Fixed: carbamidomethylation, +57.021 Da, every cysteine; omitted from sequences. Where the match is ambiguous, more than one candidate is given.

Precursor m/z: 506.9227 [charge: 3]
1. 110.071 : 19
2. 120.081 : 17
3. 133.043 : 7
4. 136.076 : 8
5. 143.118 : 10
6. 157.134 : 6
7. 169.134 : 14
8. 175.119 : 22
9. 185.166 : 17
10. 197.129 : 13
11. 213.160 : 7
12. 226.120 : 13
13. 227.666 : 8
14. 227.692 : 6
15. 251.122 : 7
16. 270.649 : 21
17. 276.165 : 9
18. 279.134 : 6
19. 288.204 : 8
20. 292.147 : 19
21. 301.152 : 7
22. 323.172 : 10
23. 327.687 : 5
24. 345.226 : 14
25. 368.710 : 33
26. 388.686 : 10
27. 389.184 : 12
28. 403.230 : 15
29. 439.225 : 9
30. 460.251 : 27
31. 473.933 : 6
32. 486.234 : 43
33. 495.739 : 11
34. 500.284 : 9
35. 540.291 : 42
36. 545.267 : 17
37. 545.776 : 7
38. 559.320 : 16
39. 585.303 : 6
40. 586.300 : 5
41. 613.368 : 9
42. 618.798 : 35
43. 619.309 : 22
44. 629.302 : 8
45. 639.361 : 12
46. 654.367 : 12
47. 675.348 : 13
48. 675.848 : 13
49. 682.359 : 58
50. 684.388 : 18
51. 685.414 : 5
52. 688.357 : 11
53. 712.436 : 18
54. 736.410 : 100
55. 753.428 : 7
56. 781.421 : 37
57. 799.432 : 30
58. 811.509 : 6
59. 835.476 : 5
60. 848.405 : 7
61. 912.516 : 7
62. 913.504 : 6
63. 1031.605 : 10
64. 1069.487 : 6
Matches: {"QIQSLTCEVDGLR": 0.90}
Modified residues: only the fixed ones; Formula: C62H107N19O23S; Theoretical neutral mass: 1517.7508 Da; Precursor error: -3.0 ppm
Identified fragments:
* 175.119 = y1
* 288.204 = y2
* 345.226 = y3
* 460.251 = y4
* 559.320 = y5
* 688.357 = y6
* 848.405 = y7
* 439.225 = b4-H2O
* 133.043 = immonium C(cam)

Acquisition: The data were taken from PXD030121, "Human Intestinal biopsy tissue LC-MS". Sample organism: Homo sapiens. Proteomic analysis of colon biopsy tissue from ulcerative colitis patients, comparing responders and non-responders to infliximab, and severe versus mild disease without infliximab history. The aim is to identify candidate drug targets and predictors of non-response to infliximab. Recorded for this sample: material: colon biopsy tissue; clinical group: severe ulcerative colitis; treatment: none (no infliximab history). Proteolytic enzyme: trypsin. Precursors were fragmented using HCD; instrument: Orbitrap Exploris 480.